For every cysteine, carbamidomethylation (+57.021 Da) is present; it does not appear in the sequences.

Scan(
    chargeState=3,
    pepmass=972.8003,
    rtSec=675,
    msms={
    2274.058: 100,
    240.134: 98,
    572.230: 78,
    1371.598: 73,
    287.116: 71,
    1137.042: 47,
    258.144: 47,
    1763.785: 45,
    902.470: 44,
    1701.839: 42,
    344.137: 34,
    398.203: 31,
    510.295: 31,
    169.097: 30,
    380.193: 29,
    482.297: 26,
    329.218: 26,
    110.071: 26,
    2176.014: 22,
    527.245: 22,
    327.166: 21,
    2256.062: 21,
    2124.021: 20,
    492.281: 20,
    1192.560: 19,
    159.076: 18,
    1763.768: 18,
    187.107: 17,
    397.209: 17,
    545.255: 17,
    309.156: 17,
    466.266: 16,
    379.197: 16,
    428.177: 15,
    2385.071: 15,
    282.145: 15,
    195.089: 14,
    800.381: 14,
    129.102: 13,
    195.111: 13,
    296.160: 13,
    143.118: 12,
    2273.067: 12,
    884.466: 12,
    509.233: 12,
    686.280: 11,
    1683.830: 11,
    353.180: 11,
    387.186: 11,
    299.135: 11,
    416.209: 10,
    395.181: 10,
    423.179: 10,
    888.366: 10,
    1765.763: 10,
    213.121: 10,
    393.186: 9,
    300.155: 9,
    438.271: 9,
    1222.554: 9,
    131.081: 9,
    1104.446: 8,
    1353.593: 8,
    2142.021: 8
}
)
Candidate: VSAVSAEPPTTLPGTHPGLSETTNPMGHM 0.90
Modifications: none | Molecular formula: C124H198N34O43S2 | Error: -0.1 ppm | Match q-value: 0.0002 | Observed mass: 2915.379 Da | Residues whose order the peaks leave open: V1-S2, V4-E7, P9-L12, P13-H16, P17-L19, S20-E21, P25-M26, H28-M29
Matched peaks: b3-H2O+ at 240.134; y5+ at 572.230; y13+ at 1371.598; y2+ at 287.116; y22++ at 1137.042; b3+ at 258.144; y17+ at 1763.785; y3+ at 344.137; int. PPTTL at 510.295; b2-H2O+ at 169.097; immonium H at 110.071; y21+ at 2176.014; y22-NH3+ at 2256.062; y23-H2O++ at 1192.560; int. SA at 159.076; b2+ at 187.107; int. PPTT at 397.209; y23-NH3+ at 2385.071; int. PTT-H2O at 282.145; int. GH at 195.089; int. PP at 195.111; int. PPT at 296.160; y22+ at 2273.067; y6+ at 686.280; int. VSAE at 387.186; int. PMGH at 423.179; y8+ at 888.366; int. PGTH at 393.186; int. PTT at 300.155; int. SA-CO at 131.081; y10+ at 1104.446; y13-H2O+ at 1353.593

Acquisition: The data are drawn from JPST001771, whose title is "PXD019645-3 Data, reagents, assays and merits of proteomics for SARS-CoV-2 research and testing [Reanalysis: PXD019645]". The study provides deep proteomes of cell line models used in SARS-CoV-2 research (Calu-3, Caco-2, ACE2-transfected A549, Vero E6) and follows proteome changes upon SARS-CoV-2 infection of Vero E6 cells. It also builds spectral libraries for DIA and PRM assays of viral proteins. Experimental condition: material: cells. The protease used was trypsin. The spectra were recorded on Orbitrap Fusion Lumos.